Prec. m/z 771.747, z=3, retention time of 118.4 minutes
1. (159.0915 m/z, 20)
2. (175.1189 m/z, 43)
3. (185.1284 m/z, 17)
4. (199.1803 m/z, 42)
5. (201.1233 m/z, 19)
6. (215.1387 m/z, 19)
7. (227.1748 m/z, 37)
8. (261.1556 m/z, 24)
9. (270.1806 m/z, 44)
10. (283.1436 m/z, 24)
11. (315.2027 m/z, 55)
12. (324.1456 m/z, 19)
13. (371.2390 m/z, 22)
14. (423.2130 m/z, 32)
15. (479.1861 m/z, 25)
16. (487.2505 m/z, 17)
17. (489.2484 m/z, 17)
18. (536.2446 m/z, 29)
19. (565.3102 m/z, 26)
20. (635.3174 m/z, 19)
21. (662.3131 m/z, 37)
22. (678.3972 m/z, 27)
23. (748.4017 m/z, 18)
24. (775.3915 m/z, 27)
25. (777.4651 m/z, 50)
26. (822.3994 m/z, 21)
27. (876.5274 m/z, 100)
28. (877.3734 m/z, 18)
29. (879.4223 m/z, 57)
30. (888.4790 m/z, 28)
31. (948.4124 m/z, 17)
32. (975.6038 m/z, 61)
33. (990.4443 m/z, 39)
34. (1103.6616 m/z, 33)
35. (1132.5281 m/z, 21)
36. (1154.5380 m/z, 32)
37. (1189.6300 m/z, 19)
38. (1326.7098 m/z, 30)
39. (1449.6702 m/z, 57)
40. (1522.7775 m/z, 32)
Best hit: VGLVVWHPTAEHVLLSAGADNK
Assignment confidence: 90%
Modified residues: none | Bond coverage: 8 of 21 | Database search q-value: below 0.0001 | Organism: Schistosoma mansoni | Neutral mass: 2312.219 Da
Ions assigned:
y(2)	261.1556
y(7)	662.3131
y(8)	775.3915
y(9)	888.4790
y(15)	1522.7775
b(3)	270.1806
b(11)	1189.6300
b(12)	1326.7098
VWH internal	423.2130
PTAEH internal	536.2446
PTAEHV internal	635.3174
W immonium	159.0915

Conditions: Derived from Schistosoma mansoni. Conditions of this sample: material: male head; time: adult, 45 days after mouse infection; sex: male. The proteins had been digested by trypsin.